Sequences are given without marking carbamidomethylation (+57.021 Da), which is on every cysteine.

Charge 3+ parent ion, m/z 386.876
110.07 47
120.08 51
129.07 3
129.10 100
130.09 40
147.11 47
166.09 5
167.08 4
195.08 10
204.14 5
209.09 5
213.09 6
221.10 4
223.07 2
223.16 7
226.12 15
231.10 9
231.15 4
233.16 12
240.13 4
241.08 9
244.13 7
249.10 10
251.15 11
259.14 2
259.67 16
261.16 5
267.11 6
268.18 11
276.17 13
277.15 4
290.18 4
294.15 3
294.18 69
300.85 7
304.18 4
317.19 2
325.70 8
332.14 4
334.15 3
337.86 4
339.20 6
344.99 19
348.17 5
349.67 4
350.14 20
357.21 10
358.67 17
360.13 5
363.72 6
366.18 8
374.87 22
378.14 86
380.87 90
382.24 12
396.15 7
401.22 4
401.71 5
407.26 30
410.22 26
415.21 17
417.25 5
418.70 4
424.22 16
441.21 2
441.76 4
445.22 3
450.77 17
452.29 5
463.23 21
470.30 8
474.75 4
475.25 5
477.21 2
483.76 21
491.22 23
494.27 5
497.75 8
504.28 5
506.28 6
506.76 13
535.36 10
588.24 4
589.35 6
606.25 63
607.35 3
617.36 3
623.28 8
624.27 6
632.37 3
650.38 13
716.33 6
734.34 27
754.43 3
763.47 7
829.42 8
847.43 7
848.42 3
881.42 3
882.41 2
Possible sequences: {"EEHLDKIFK": 0.99}
Mods: none
Elemental formula: C53H83N13O16
Monoisotopic mass: 1157.6081 Da
Share of listed intensity explained: 73%
Cleavages seen: 7 of 8
Species: Homo sapiens
Precursor neutral mass: 1157.606 Da
Order not fixed by the main ion series: none
Peak assignments: y1-H2O (129.10) | precursor-H2O^3+ (380.87) | b3-H2O (378.14) | y2 (294.18) | b5-H2O (606.25) | immonium F (120.08) | immonium H (110.07) | y1 (147.11) | y1-NH3 (130.09) | y3 (407.26) | b6-H2O (734.34) | b4-H2O (491.22) | y7^2+ (450.77) | y4-NH3^2+ (259.67) | b7-H2O^2+ (424.22) | b8^2+ (506.76) | y5 (650.38) | y2-H2O (276.17) | internal-IF-CO (233.16) | y6^2+ (382.24) | internal-HL (251.15) | y4^2+ (268.18) | y4 (535.36) | internal-EH-H2O (249.10) | internal-LDK (357.21) | a2 (231.10) | b2-H2O (241.08) | y5^2+ (325.70) | internal-HLD (366.18) | b8-H2O^2+ (497.75) | internal-LDKI (470.30) | b3 (396.15) | b7-H2O (847.43) | y6 (763.47) | internal-DK (244.13) | internal-HL-CO (223.16) | y7^3+ (300.85) | y8-H2O^2+ (506.28) | b5 (624.27) | internal-EH (267.11) | internal-DKIF (504.28) | internal-IF (261.16) | y3^2+ (204.14) | internal-HLDK (494.27) | y7-H2O^2+ (441.76) | y2-NH3 (277.15) | y5-H2O (632.37) | b7-NH3 (848.42) | y5-NH3^2+ (317.19)

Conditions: Organism of origin: Homo sapiens. Digested with trypsin. Method used for fragmentation: HCD.